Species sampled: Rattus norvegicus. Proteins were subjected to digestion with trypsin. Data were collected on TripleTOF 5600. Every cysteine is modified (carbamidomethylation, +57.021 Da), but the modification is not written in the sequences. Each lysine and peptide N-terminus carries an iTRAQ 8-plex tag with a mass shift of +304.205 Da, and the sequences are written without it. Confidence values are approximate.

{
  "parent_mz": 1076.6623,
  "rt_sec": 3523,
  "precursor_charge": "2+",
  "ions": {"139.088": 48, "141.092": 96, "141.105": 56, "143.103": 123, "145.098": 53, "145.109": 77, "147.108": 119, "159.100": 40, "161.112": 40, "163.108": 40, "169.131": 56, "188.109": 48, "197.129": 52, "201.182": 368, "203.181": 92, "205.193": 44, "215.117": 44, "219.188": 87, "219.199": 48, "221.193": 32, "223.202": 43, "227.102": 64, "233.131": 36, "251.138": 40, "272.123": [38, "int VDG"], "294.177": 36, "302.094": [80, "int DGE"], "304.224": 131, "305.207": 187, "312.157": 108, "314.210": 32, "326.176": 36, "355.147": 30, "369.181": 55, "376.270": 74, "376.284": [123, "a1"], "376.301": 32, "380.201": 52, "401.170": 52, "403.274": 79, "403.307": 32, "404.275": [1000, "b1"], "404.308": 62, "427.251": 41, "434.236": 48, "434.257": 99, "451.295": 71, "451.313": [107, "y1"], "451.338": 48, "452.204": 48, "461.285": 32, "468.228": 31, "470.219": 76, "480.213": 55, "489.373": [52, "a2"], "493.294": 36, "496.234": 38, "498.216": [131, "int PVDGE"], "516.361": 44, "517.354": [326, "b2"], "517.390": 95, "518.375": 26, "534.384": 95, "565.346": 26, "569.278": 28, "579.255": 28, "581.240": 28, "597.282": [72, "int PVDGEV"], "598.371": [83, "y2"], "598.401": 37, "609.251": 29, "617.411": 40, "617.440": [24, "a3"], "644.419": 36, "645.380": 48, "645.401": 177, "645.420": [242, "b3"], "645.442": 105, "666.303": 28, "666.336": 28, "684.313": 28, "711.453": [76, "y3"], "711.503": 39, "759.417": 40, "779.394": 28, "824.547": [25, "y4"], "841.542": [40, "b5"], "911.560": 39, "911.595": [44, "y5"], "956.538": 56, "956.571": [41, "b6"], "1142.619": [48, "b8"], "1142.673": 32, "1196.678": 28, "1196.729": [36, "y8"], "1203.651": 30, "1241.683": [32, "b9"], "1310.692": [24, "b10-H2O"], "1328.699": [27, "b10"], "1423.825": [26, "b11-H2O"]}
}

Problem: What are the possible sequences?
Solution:
1. VLQPVDGEVSILFK, 99%

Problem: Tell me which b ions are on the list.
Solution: b1, b2, b3, b5, b6, b8, b9 and b10.